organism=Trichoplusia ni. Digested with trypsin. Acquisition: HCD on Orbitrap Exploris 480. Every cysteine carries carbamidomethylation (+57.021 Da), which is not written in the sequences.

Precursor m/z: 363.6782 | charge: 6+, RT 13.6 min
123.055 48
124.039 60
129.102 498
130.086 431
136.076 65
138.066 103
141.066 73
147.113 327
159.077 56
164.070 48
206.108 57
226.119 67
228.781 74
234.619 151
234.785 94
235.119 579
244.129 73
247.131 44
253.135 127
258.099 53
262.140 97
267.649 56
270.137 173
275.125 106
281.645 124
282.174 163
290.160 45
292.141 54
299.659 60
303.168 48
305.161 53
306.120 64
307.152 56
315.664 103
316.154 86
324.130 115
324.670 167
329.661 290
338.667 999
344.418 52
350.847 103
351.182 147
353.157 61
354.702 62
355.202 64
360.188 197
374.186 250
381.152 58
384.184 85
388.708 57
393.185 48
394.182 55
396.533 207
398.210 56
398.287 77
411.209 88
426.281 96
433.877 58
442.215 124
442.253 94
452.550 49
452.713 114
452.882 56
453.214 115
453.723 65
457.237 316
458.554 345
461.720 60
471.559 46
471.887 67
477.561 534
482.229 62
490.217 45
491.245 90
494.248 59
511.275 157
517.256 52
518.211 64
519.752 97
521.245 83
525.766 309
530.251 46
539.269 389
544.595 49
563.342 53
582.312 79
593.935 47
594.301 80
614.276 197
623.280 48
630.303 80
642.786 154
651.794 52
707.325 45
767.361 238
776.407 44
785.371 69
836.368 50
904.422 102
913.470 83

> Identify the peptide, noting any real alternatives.
HPGGRGNAGGEHHHRINMDK (0.99)

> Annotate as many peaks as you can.
y1-H2O: 129.102
y1-NH3: 130.086
y1: 147.113
b2: 235.119
y2-H2O: 244.129
int(HH-CO): 247.131
b5^2: 253.135
y2: 262.140
int(HH): 275.125
b6^2: 281.645
b3: 292.141
y7^3: 305.161
int(GEH-H2O): 306.120
int(GEH): 324.130
b7-H2O^2: 329.661
b7^2: 338.667
y8^3: 350.847
b8^2: 374.186
int(GGEH): 381.152
y6^2: 388.708
b9-NH3^2: 394.182
y9^3: 396.533
y7^2: 457.237
y11^3: 458.554
y12^3: 477.561
y8-NH3^2: 517.256
y8^2: 525.766
int(PGGRGN): 539.269
y9^2: 594.301
y12-NH3^2: 707.325
y6: 776.407
y7: 913.470

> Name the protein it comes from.
Large ribosomal subunit protein uL15 (LOC113508582, A0A7E5X521), residues 28 to 47.

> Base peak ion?
The signal at m/z 338.667 is annotated b7^2: the first 7 residues (HPGGRGN), charge 2+.

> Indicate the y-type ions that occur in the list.
y1, y2, y6, y7, y8, y9, y11 and y12.

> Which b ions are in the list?
b2, b3, b5, b6, b7 and b8.